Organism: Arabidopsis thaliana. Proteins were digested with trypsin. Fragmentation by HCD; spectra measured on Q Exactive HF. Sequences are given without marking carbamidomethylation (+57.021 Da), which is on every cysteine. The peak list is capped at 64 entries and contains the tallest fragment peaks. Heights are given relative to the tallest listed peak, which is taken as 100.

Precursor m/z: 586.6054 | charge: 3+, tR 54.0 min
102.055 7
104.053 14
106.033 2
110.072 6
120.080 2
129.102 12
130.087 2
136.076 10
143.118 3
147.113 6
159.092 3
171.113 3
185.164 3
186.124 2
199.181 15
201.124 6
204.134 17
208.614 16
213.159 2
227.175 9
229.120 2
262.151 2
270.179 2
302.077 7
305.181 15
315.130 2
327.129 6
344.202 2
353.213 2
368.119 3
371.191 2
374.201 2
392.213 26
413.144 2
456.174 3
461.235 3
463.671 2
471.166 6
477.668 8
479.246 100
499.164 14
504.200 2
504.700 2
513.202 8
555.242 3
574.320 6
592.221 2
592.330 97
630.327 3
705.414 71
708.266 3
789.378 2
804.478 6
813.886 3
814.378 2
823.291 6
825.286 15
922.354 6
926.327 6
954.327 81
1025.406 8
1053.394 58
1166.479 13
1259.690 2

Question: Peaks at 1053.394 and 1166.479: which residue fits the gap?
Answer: Taking the difference yields 113.085, in agreement with leucine or isoleucine (L/I), residue mass 113.084.

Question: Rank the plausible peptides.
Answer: MDDHPGGDEVLLSSTGK
Probability correct: 0.99
Alternative assignments: nothing close

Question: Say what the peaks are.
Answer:
  147.11 y1
  204.13 y2
  305.18 y3
  392.21 y4
  479.25 y5
  592.33 y6
  705.41 y7
  353.21 y7(2+)
  804.48 y8
  630.33 y13(2+)
  813.89 y16(2+)
  499.16 b4
  825.29 b8
  413.14 b8(2+)
  954.33 b9
  477.67 b9(2+)
  1053.39 b10
  1166.48 b11
  129.10 y1-H2O
  130.09 y1-NH3
  186.12 y2-H2O
  374.20 y4-H2O
  461.24 y5-H2O
  574.32 y6-H2O
  344.20 y7-H2O(2+)
  471.17 a4
  926.33 a9
  1025.41 a10
  185.16 internal-VL-CO
  199.18 internal-LL-CO
  201.12 internal-LS
  213.16 internal-VL
  227.18 internal-LL
  229.12 internal-EV
  327.13 internal-PGGD
  368.12 internal-DDH
  456.17 internal-PGGDE
  555.24 internal-PGGDEV
  102.06 E immonium
  104.05 M immonium
  110.07 H immonium